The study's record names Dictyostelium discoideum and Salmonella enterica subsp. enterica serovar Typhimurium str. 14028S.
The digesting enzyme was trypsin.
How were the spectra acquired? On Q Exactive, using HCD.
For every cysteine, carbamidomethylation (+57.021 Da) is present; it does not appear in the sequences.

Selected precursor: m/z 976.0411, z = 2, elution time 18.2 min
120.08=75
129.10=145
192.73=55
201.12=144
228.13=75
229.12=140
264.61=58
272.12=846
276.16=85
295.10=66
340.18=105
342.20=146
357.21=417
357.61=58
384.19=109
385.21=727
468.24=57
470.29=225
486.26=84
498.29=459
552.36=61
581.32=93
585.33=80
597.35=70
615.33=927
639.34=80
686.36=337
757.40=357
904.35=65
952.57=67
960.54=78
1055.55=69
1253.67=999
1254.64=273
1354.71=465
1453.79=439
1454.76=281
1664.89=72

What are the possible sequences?
* GVDLIVTPTNAIAAPEIEK 0.99

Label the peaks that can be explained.
a2 at 129.10 | int(VT) at 201.12 | int(DL) at 229.12 | b3 at 272.12 | y2 at 276.16 | int(PEI) at 340.18 | int(DLI) at 342.20 | a4 at 357.21 | int(PTNA) at 384.19 | b4 at 385.21 | a5 at 470.29 | b5 at 498.29 | b6 at 597.35 | y5 at 615.33 | y6 at 686.36 | y7 at 757.40 | y10 at 1055.55 | y12 at 1253.67 | y13 at 1354.71 | y14 at 1453.79

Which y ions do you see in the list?
y2, y5, y6, y7, y10, y12, y13 and y14.

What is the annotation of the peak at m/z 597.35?
The ion observed at m/z 597.35 is b6. It represents the first 6 residues (GVDLIV), charge 1+.

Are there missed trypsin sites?
It has none.

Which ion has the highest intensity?
What appears at m/z 1253.67 is y12, namely the last 12 residues (PTNAIAAPEIEK), charge 1+.